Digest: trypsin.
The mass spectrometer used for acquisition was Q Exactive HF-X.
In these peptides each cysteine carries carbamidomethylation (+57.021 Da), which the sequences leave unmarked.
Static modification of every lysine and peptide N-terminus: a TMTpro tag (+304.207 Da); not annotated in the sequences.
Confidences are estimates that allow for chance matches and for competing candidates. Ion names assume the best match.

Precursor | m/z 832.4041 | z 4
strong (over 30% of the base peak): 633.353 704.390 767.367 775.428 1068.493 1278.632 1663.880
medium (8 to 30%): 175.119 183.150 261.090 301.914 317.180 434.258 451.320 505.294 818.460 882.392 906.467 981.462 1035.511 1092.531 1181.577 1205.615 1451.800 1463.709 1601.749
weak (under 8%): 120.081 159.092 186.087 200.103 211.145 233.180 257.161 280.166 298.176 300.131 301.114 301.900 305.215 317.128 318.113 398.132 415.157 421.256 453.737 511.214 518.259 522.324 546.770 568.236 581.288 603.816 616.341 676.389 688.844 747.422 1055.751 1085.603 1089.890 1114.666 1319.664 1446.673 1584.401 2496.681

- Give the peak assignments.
  m/z 120.081: imm(F)
m/z 159.092: imm(W)
m/z 175.119: y1
m/z 183.150: internal PI-CO
m/z 186.087: internal GQ
m/z 200.103: internal AQ
m/z 211.145: internal PI
m/z 257.161: y2-NH3
m/z 261.090: internal ME
m/z 280.166: internal PIS-H2O
m/z 298.176: internal PIS
m/z 300.131: internal NGQ
m/z 301.114: internal GQD
m/z 305.215: tag ion
m/z 317.128: internal MGQ
m/z 318.113: internal MEG
m/z 415.157: internal NGQD
m/z 421.256: y3
m/z 434.258: b1
m/z 505.294: b2
m/z 581.288: y4
m/z 633.353: b3
m/z 704.390: b4
m/z 767.367: y5
m/z 775.428: b5
m/z 882.392: y6
m/z 906.467: b6
m/z 981.462: y7
m/z 1035.511: b7
m/z 1068.493: y8
m/z 1092.531: b8
m/z 1181.577: y9
m/z 1205.615: b9
m/z 1278.632: y10
m/z 1319.664: b10
m/z 1446.673: y12-NH3
m/z 1463.709: y12
m/z 1601.749: b13-H2O

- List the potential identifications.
  1) EAQAAMEGLNGQDLMGQPISVDWCFVR	99%

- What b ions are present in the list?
  b1, b2, b3, b4, b5, b6, b7, b8, b9 and b10.